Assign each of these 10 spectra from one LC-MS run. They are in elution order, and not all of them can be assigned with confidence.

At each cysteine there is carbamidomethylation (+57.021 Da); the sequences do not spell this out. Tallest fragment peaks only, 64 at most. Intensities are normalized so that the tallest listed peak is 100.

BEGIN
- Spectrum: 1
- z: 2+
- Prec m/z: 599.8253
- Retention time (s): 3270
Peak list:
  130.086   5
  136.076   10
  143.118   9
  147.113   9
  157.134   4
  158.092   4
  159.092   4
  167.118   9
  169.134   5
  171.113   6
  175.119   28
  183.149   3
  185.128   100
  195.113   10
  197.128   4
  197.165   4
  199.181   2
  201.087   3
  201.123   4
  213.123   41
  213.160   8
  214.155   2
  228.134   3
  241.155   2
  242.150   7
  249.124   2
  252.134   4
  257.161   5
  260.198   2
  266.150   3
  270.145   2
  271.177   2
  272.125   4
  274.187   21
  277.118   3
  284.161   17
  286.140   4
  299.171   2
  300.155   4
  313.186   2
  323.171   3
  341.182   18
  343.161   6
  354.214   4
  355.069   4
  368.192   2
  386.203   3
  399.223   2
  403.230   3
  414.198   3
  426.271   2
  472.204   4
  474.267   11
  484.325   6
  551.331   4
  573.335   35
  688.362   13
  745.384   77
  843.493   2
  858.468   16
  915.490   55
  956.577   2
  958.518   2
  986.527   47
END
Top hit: [Acetyl]-GLAGLGDVAEVR
Match confidence: 99%
PTMs: acetylation on the N-terminus
Molecular formula: C51H87N15O18
Intensity explained: 82%
Organism: Homo sapiens
Residues the ladder does not order: G1-L2
Peak labels:
185.128,a2
745.384,y7
915.490,y9
986.527,y10
213.123,b2
573.335,y5
175.119,y1
274.187,y2
341.182,b4
284.161,b3
858.468,y8
688.362,y6
474.267,y4
195.113,b2-H2O
143.118,int. GL-CO
242.150,int. LAG
343.161,int. GLGD
171.113,int. GL
257.161,y2-NH3
286.140,int. LGD
158.092,y1-NH3
300.155,int. VAE
272.125,int. GDV
266.150,b3-H2O
323.171,b4-H2O
403.230,y3
228.134,int. GLG
201.087,int. AE
386.203,y3-NH3
313.186,a4
299.171,int. AGLG
399.223,int. VAEV

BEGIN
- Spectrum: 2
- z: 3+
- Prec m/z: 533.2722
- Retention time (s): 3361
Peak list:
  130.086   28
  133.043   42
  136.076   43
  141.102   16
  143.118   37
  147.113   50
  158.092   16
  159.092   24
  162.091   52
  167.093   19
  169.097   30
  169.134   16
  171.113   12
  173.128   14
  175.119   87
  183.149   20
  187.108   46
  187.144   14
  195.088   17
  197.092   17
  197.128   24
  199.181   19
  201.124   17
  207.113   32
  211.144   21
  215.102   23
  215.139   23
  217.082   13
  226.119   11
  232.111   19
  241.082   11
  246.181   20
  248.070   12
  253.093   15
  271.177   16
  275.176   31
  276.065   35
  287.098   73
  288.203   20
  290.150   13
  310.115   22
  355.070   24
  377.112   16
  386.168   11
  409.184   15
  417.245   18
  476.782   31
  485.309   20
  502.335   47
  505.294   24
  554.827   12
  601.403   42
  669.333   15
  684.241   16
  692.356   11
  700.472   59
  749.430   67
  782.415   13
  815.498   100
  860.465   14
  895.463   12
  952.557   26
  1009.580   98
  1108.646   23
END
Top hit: [Acetyl]-ATDCVGHDVVTLLR
Match confidence: 99%
PTMs: acetylation on the N-terminus
Molecular formula: C67H112N20O23S
Intensity explained: 57%
Organism: Homo sapiens
Residues the ladder does not order: A1-T2, D3-C4, T11-L12
Peak labels:
815.498,y7
1009.580,y9
175.119,y1
700.472,y6
502.335,y4
187.108,a2
601.403,y5
133.043,imm C(cam)
276.065,int. DC
476.782,y8++
952.557,y8
505.294,y9++
197.128,int. TL-H2O
215.102,b2
1108.646,y10
215.139,int. TL
310.115,int. GHD
485.309,y4-NH3
288.203,y2
167.093,int. GH-CO
197.092,b2-H2O
201.124,int. VT
195.088,int. GH
377.112,int. TDC
271.177,y2-NH3
158.092,y1-NH3
253.093,int. HD
409.184,int. VGHD
173.128,int. VT-CO
187.144,int. TL-CO
217.082,int. TD
248.070,int. DC-CO
554.827,y10++
692.356,y12++

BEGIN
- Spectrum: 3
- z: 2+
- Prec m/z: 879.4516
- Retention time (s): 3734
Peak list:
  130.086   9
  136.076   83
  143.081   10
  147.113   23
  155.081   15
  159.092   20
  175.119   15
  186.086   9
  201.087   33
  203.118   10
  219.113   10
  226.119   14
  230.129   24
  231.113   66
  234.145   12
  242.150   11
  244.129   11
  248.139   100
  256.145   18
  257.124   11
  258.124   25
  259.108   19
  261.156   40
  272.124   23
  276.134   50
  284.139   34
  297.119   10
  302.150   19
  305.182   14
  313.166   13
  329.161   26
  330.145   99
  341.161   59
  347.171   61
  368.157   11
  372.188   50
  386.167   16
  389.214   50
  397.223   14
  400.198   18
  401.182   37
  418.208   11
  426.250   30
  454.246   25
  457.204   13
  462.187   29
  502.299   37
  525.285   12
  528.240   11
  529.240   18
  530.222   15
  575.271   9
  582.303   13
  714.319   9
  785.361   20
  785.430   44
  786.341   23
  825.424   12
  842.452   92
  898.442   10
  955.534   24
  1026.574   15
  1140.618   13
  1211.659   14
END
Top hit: QFAAQ[Deamidated]ANAIGPWIQNK
Match confidence: 99%
PTMs: deamidation on Q5
Molecular formula: C80H120N22O23
Intensity explained: 77%
Organism: Homo sapiens
Residues the ladder does not order: Q1-F2, P11-W12
Peak labels:
248.139,a2
330.145,b3-NH3
842.452,y7
347.171,b3
341.161,int. GPW
389.214,y3
276.134,b2
372.188,y3-NH3
785.430,y6
261.156,y2
401.182,b4-NH3
502.299,y4
284.139,int. PW
201.087,int. AQ[Deamidated]
329.161,b3-H2O
454.246,int. IGPW
258.124,b2-H2O
955.534,y8
272.124,int. AAQ[Deamidated]
786.341,b8-NH3
147.113,y1
785.361,b8-H2O
159.092,imm W
259.108,b2-NH3
256.145,int. PW-CO
400.198,b4-H2O
529.240,b5-H2O
386.167,int. AQ[Deamidated]AN
530.222,b5-NH3
1026.574,y9
155.081,int. GP
397.223,int. PWI
1211.659,y11
1140.618,y10
825.424,y7-NH3
525.285,int. PWIQ
418.208,b4
244.129,y2-NH3
257.124,int. ANA
242.150,int. IQ
219.113,int. FA
143.081,int. AA
898.442,b9-H2O
130.086,y1-NH3
714.319,b7-H2O
186.086,int. AN

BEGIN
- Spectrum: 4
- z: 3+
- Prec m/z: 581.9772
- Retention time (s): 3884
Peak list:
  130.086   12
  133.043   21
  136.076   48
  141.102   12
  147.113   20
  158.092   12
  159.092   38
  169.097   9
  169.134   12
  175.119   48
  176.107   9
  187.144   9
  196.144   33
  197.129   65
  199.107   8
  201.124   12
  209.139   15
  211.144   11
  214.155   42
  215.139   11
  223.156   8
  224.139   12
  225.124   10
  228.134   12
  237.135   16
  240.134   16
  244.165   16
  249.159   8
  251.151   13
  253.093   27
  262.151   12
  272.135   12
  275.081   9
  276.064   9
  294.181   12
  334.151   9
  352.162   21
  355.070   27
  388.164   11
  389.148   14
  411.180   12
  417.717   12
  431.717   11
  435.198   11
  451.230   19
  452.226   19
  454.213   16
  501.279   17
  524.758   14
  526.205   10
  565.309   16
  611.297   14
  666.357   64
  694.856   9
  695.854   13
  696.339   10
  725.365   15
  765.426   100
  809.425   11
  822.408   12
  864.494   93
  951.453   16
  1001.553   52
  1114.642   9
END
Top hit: Q[Deamidated]LLNCLHVVTLYNR
Match confidence: 35%
Could also be: QLLN[Deamidated]CLHVVTLYNR (30%); QLLNCLHVVTLYNR at M+1 (30%)
Organism: Homo sapiens
Peak labels (best match):
765.426,y6
864.494,y7
666.357,y5
1001.553,y8
175.119,y1
136.076,imm Y
133.043,imm C(cam)
452.226,y3
501.279,y8++
237.135,int. HV
565.309,y4
209.139,int. HV-CO
725.365,b6-H2O
251.151,int. LH
411.180,int. CLH
228.134,int. LN
158.092,y1-NH3
272.135,y2-NH3
201.124,int. VT
435.198,y3-NH3
215.139,a2
431.717,b7-H2O++
388.164,int. LNC
225.124,b2-H2O
694.856,y11++
1114.642,y9
275.081,int. NC
223.156,int. LH-CO

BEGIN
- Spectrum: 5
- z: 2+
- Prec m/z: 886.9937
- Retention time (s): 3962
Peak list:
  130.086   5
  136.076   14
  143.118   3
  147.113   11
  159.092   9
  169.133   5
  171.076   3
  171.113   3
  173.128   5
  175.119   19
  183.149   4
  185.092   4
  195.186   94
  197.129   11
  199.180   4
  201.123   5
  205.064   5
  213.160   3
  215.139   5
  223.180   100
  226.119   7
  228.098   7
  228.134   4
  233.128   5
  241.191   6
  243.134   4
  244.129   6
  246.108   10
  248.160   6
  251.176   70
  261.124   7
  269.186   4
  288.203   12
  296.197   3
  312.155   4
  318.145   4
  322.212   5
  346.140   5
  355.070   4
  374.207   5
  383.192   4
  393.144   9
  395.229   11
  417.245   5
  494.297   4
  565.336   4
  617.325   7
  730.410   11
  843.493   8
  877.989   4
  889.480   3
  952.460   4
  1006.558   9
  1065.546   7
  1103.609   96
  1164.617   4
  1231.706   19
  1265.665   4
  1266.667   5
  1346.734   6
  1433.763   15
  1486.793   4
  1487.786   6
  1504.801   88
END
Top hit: [Acetyl]-ILASDKPYILAEELR
Match confidence: 99%
PTMs: acetylation on the N-terminus
Molecular formula: C81H133N19O25
Intensity explained: 53%
Organism: Homo sapiens
Residues the ladder does not order: I1-L2, A11-E12
Peak labels:
1103.609,y9
1504.801,y13
251.176,b2-H2O
175.119,y1
1231.706,y10
1433.763,y12
136.076,imm Y
288.203,y2
730.410,y6
1006.558,y8
843.493,y7
617.325,y5
261.124,int. PY
1346.734,y11
244.129,int. DK
241.191,a2
1487.786,y13-NH3
322.212,b3-H2O
374.207,int. PYI
215.139,int. EL-CO
417.245,y3
233.128,int. PY-CO
877.989,prec-H2O++
243.134,int. EL
269.186,b2
1486.793,y13-H2O

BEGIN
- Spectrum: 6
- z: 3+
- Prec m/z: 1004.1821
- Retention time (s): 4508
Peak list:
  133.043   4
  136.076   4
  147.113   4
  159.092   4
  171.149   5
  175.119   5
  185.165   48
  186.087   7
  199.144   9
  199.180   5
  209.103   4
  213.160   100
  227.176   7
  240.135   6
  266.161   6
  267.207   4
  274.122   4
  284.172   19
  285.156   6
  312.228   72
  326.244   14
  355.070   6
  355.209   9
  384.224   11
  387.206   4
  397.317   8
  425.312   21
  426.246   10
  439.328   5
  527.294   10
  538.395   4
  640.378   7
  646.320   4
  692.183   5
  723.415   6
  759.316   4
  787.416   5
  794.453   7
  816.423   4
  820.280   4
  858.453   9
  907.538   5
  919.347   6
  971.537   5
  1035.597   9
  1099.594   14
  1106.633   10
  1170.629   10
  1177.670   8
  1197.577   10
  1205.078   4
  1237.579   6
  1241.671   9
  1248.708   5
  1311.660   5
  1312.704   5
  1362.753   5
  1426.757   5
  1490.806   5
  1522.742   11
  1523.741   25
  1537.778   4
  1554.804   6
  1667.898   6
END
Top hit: LVVLLCGEDDDKVQNAAAGALAM[Oxidation]LTAAHK
Match confidence: 99%
PTMs: oxidation on M23
Molecular formula: C128H216N36O43S2
Intensity explained: 78%
Organism: Homo sapiens
Residues the ladder does not order: L1-V2, C6-V13, G19-A20
Peak labels:
213.160,b2
312.228,b3
185.165,a2
425.312,b4
284.172,y2
326.244,int. VLL
1099.594,y11
1170.629,y12
527.294,y5
426.246,y4
1106.633,y12-CH4SO
1035.597,y11-CH4SO
355.209,y3
199.144,int. VV
1241.671,y13
858.453,y8
397.317,a4
1177.670,y13-CH4SO
227.176,int. LL
186.087,int. NA
640.378,y6
794.453,y8-CH4SO
266.161,y2-H2O
723.415,y7-CH4SO
1554.804,y16
907.538,y9-CH4SO
787.416,y7
1312.704,y14
1426.757,y15
971.537,y9
1248.708,y14-CH4SO
1490.806,y16-CH4SO
1362.753,y15-CH4SO
171.149,int. VV-CO
199.180,int. LL-CO
147.113,y1
133.043,imm C(cam)
274.122,int. LC
538.395,b5
1537.778,y16-NH3
387.206,int. LLC
209.103,int. AH

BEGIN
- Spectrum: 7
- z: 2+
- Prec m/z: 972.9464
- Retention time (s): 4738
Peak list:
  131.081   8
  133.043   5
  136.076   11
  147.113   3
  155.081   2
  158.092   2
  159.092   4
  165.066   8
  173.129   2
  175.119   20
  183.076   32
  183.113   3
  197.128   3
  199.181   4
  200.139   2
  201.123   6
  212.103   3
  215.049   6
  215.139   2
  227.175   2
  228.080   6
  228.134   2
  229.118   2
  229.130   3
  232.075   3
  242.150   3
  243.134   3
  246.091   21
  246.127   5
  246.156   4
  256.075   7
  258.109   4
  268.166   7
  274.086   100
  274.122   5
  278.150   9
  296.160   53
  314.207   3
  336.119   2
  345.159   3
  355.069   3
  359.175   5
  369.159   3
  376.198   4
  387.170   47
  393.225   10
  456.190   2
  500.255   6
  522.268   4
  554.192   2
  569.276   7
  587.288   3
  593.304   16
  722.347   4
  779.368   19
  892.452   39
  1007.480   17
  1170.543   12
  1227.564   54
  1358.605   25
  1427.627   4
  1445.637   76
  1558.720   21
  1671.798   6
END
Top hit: [Acetyl]-ACLISMGYDLGEAEFAR
Match confidence: 99%
PTMs: acetylation on the N-terminus
Molecular formula: C84H129N21O28S2
Intensity explained: 78%
Organism: Homo sapiens
Residues the ladder does not order: A1-C2
Peak labels:
274.086,b2
1445.637,y13
1227.564,y11
387.170,b3
892.452,y8
1358.605,y12
1558.720,y14
246.091,a2
175.119,y1
779.368,y7
1007.480,y9
593.304,y5
1170.543,y10
136.076,imm Y
393.225,y3
256.075,b2-H2O
569.276,b5-H2O
500.255,b4
201.123,int. IS
1671.798,y15
246.127,int. CL-CO
359.175,a3
274.122,int. CL
133.043,imm C(cam)
246.156,y2
1427.627,y13-H2O
522.268,y4
376.198,y3-NH3
199.181,int. LI-CO
258.109,int. GEA
722.347,y6
369.159,b3-H2O
183.113,int. IS-H2O
587.288,b5
229.130,y2-NH3
314.207,int. LIS
336.119,int. GYD
227.175,int. LI
229.118,int. DL
158.092,y1-NH3
173.129,int. IS-CO

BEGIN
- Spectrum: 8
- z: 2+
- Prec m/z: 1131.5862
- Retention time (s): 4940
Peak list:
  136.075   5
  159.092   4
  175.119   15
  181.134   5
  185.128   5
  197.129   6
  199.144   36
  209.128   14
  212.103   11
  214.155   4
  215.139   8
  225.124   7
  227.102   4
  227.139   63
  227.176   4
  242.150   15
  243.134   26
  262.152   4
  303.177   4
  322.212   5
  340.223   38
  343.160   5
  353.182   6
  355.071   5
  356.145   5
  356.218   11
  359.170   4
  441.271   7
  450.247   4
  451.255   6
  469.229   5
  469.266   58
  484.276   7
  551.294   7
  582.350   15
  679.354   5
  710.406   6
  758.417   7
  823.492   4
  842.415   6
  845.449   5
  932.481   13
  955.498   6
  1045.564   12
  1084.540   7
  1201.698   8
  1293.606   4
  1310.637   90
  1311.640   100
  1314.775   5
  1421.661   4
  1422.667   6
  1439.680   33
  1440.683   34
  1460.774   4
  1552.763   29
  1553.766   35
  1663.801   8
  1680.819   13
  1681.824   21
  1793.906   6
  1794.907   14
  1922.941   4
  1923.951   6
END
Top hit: [Acetyl]-ALLELQLEPEELYQTFQR
Match confidence: 99%
PTMs: acetylation on the N-terminus
Molecular formula: C103H160N24O33
Intensity explained: 88%
Organism: Homo sapiens
Residues the ladder does not order: A1-L2, P9-E10
Peak labels:
1311.640,y10 13C
1310.637,y10
227.139,b2
469.266,b4
340.223,b3
199.144,a2
1553.766,y12 13C
1440.683,y11 13C
1439.680,y11
1552.763,y12
243.134,int. LE
1681.824,y13 13C
175.119,y1
582.350,b5
242.150,int. LQ
209.128,b2-H2O
1794.907,b15-H2O
1680.819,y13
356.218,int. LLE
215.139,int. LE-CO
1663.801,y13-NH3
1084.540,y8
441.271,a4
225.124,int. LE-H2O
551.294,y4
484.276,int. LELQ
955.498,y7
1422.667,y11-H2O 13C
842.415,y6
451.255,b4-H2O
1923.951,y15 13C
1793.906,y14
710.406,b6
136.075,imm Y
469.229,int. LEPE
356.145,int. EPE
322.212,b3-H2O
679.354,y5
1421.661,y11-H2O
1293.606,y10-NH3
823.492,b7
227.102,int. EP
1922.941,y15
303.177,y2
227.176,int. LL
450.247,y3
214.155,int. LQ-CO

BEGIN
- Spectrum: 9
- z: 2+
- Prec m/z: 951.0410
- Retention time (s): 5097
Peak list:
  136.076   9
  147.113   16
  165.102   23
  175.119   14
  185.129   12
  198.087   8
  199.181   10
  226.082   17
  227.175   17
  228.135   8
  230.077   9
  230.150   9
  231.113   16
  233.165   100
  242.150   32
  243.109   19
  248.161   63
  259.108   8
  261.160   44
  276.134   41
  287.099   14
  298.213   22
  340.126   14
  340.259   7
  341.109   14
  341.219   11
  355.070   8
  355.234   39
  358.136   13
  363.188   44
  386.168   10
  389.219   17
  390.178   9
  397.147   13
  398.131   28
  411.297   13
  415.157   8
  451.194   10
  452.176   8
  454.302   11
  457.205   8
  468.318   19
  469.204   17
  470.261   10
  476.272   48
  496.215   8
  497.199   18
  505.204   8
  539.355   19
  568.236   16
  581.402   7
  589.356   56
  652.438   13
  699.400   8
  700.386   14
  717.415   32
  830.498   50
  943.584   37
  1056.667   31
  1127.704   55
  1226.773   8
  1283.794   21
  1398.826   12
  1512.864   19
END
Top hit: IFQNN[Deamidated]GVALLLQLLDTK
Match confidence: 98%
PTMs: deamidation on N5
Molecular formula: C87H145N21O26
Intensity explained: 77%
Organism: Homo sapiens
Residues the ladder does not order: I1-F2
Peak labels:
233.165,a2
248.161,y2
589.356,y5
1127.704,y10
830.498,y7
476.272,y4
261.160,b2
363.188,y3
276.134,int. FQ
355.234,int. LLQ
943.584,y8
717.415,y6
242.150,int. LQ
1056.667,y9
298.213,int. ALL
1283.794,y12
243.109,int. QN
468.318,int. LLLQ
1512.864,y14
389.219,b3
227.175,int. LL
147.113,y1
700.386,y6-NH3
287.099,int. NN[Deamidated]G
411.297,int. ALLL
358.136,int. QNN[Deamidated]
1398.826,y13
185.129,int. AL
341.219,int. GVAL
470.261,int. QLLD
199.181,int. LL-CO
386.168,int. NN[Deamidated]GV
390.178,int. FQN
230.077,int. NN[Deamidated]
230.150,y2-H2O
699.400,y6-H2O
415.157,int. QNN[Deamidated]G
505.204,int. FQNN[Deamidated]
1226.773,y11
228.135,int. GVA
340.259,int. LLL

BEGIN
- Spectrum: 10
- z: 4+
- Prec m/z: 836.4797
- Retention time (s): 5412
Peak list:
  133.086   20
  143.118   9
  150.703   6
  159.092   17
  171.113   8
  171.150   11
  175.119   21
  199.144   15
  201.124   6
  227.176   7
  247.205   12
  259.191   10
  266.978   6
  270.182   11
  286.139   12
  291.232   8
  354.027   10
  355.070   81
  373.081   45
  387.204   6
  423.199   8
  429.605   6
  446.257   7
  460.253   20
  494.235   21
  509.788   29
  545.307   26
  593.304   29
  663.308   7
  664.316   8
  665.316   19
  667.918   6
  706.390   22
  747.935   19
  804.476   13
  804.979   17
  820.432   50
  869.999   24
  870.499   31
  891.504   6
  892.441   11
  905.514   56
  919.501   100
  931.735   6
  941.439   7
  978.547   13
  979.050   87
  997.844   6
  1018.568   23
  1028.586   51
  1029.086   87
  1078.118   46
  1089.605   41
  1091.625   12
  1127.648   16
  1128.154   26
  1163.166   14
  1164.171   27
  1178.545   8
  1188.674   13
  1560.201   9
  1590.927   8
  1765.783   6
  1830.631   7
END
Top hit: AVDHAVIGGVVAVVVFAMLCLLIILGRYFAR
Match confidence: 99%
PTMs: only the fixed ones
Molecular formula: C157H256N40O36S2
Intensity explained: 73%
Organism: Homo sapiens
Residues the ladder does not order: A1-V2, L21-A30
Peak labels:
919.501,b10
1029.086,y17++ 13C
979.050,y16++
905.514,y15++
1028.586,y17++
820.432,b9
1078.118,y18++
1089.605,b12
870.499,y14++ 13C
509.788,b11++
593.304,b6
1128.154,y19++ 13C
545.307,b12++
869.999,y14++
1018.568,b11
706.390,b7
175.119,y1
494.235,b5
460.253,b10++
747.935,y12++
804.979,y13++ 13C
1127.648,y19++
199.144,int. VV
1163.166,y20++
978.547,y8-NH3
804.476,y13++
1188.674,b13
286.139,b3
270.182,int. VIG
171.150,int. VV-CO
143.118,a2
423.199,b4
171.113,b2
1590.927,y13-NH3
227.176,int. LL
667.918,y11++
387.204,int. LCL
891.504,a10

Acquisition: Organism: Homo sapiens. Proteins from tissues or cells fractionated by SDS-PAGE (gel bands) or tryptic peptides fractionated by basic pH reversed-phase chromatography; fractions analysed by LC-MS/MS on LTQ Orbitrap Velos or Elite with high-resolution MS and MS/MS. Recorded for this sample: clinical group: histologically normal; time: fetal; material: heart; extract: SDS-PAGE gel protein fractionation; method: gel fractionation, LTQ Orbitrap Velos; fraction: 10. The proteins were cleaved with trypsin. Fragmentation | HCD.